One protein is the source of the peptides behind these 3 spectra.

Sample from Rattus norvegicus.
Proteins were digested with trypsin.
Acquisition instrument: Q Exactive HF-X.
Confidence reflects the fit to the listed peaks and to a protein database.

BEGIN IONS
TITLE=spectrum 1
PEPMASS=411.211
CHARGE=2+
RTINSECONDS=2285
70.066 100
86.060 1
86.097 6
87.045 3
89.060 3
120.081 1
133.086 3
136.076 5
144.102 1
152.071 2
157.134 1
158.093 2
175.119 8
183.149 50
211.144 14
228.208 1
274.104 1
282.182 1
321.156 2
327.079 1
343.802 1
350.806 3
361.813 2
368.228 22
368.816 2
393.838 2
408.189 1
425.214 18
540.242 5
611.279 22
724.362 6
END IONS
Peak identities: 70.066 (imm. P); 86.097 (imm. L/I); 136.076 (imm. Y); 158.093 (y1-NH3); 175.119 (y1); 183.149 (a2); 211.144 (b2); 274.104 (ADS internal); 282.182 (b3); 321.156 (y2-NH3); 408.189 (y3-NH3); 425.214 (y3); 540.242 (y4); 611.279 (y5); 724.362 (y6)
Matches:
  PLADSYR - near certain, 99%

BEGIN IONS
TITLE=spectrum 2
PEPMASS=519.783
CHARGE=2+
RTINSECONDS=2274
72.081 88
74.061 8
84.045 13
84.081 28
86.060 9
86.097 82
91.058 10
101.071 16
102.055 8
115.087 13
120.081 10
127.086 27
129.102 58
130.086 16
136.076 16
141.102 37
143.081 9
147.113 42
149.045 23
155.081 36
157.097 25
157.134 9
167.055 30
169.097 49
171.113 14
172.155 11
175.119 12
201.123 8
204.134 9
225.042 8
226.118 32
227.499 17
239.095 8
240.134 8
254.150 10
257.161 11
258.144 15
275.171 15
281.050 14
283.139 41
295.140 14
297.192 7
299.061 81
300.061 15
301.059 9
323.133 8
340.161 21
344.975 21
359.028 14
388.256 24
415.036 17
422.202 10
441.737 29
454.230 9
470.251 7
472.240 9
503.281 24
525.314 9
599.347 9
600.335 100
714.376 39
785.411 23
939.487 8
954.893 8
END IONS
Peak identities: 72.081 (imm. V); 84.045 (imm. Q-NH3); 84.081 (imm. K-NH3); 86.097 (imm. L/I); 101.071 (imm. Q); 127.086 (GP-CO internal); 129.102 (a2); 130.086 (y1-NH3); 141.102 (PA-CO internal); 147.113 (y1); 155.081 (GP internal); 157.097 (b2); 169.097 (PA internal); 226.118 (GPA internal); 254.150 (b3); 257.161 (y2-H2O); 258.144 (y2-NH3); 275.171 (y2); 283.139 (PAN internal); 340.161 (GPAN internal); 388.256 (y3); 422.202 (b5-NH3); 441.737 (y8(2+)); 454.230 (PN[Deamidated]LQ internal); 470.251 (y9(2+)); 503.281 (y4); 600.335 (y5); 714.376 (y6); 785.411 (y7); 939.487 (y9)
Matches:
  VGPANPN[Deamidated]LQK - near certain, 98%

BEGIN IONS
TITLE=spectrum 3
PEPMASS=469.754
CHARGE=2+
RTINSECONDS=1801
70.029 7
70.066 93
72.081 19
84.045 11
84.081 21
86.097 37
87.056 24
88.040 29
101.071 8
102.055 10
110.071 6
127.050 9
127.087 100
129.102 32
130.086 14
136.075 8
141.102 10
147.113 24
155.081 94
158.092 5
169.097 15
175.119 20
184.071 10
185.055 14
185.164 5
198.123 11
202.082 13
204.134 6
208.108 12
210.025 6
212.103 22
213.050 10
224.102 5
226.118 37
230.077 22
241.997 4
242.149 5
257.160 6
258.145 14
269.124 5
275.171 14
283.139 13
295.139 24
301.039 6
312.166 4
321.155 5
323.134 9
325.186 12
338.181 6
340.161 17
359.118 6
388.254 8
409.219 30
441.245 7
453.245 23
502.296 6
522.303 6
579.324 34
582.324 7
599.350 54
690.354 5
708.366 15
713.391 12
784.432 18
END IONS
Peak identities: 70.066 (imm. P); 84.045 (imm. Q-NH3); 84.081 (imm. K-NH3); 86.097 (imm. L/I); 87.056 (imm. N); 101.071 (imm. Q); 127.087 (a2); 129.102 (y1-H2O); 130.086 (y1-NH3); 141.102 (PA-CO internal); 147.113 (y1); 155.081 (b2); 169.097 (PA internal); 198.123 (a3); 208.108 (b3-H2O); 212.103 (NP internal); 226.118 (b3); 242.149 (LQ internal); 257.160 (y2-H2O); 258.145 (y2-NH3); 275.171 (y2); 283.139 (PAN internal); 312.166 (a4); 323.134 (b4-NH3); 325.186 (PNL internal); 340.161 (b4); 388.254 (y3); 441.245 (y8(2+)); 453.245 (PNLQ internal); 502.296 (y4); 582.324 (y5-NH3); 599.350 (y5); 713.391 (y6); 784.432 (y7)
Matches:
  GPANPNLQK - near certain, 99%

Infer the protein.
Carbonic anhydrase 1 (Ca1, B0BNN3).

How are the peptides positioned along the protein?
PLADSYR (84-90), VGPANPNLQK (151-160), GPANPNLQK (152-160).

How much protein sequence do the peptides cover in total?
Together they cover 17 out of 261 residues (7%).